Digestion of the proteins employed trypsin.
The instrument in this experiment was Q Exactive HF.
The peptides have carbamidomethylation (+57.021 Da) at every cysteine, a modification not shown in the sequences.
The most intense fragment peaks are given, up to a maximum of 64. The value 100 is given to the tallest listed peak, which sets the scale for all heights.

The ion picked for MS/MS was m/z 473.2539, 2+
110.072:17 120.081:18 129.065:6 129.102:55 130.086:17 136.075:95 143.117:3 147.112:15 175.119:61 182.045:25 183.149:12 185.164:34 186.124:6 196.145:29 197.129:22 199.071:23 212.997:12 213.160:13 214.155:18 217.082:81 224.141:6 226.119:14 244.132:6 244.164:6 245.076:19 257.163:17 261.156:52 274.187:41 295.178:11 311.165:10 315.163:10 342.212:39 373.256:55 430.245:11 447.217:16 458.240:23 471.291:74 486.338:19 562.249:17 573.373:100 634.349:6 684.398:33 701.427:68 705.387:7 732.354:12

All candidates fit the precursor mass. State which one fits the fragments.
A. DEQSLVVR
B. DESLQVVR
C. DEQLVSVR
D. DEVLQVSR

A, DEQSLVVR.

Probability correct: 0.99
Ion assignments: 175.119 -> y(1) | 274.187 -> y(2) | 373.256 -> y(3) | 486.338 -> y(4) | 573.373 -> y(5) | 701.427 -> y(6) | 245.076 -> b(2) | 257.163 -> y(2)-NH3 | 684.398 -> y(6)-NH3 | 342.212 -> y(6)-H2O(2+) | 217.082 -> a(2) | 185.164 -> internal-LV-CO | 213.160 -> internal-LV